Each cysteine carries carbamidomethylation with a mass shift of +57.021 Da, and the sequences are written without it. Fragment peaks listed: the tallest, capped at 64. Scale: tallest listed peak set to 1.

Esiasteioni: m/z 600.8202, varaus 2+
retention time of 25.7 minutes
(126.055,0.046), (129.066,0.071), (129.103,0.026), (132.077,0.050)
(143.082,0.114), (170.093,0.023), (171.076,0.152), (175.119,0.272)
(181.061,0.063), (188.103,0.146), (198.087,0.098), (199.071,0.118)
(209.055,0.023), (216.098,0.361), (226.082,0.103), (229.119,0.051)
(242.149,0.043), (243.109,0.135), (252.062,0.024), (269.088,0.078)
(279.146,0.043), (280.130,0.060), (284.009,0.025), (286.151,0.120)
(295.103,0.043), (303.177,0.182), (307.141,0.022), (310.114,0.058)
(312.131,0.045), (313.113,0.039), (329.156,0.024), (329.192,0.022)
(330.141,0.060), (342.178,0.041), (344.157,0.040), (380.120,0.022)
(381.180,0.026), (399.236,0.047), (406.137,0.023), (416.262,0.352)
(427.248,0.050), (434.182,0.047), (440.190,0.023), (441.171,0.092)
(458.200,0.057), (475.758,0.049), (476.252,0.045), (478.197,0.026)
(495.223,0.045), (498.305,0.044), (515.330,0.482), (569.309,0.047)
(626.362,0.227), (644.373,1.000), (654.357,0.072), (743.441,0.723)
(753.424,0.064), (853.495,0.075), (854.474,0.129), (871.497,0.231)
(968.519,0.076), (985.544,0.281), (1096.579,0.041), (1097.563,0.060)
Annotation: y1 175.12 | y2 303.18 | y3 416.26 | y4 515.33 | y5 644.37 | y6 743.44 | y7 871.50 | y8 985.54 | b2 216.10 | b3 330.14 | b4 458.20 | y2-NH3 286.15 | y3-NH3 399.24 | y4-NH3 498.31 | y5-H2O 626.36 | y7-H2O 853.50 | y7-NH3 854.47 | y7-H2O²⁺ 427.25 | y8-NH3 968.52 | b2-H2O 198.09 | b2-NH3 199.07 | b3-H2O 312.13 | b3-NH3 313.11 | b4-H2O 440.19 | b4-NH3 441.17 | a2 188.10 | int VE 229.12 | int LQ 242.15 | int NQ 243.11 | int NQV 342.18 | int TNQ 344.16
Sequence: NTNQVEVLQR
Confidence: 0.99
Calculated monoisotopic mass: 1199.6258 Da
Explained intensity: 78%
Bonds covered: 8 of 9
Neutral mass: 1199.626 Da
Order not fixed by the main ion series: N1-T2

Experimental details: The sample was obtained from Homo sapiens. Peptide fragmentation: HCD.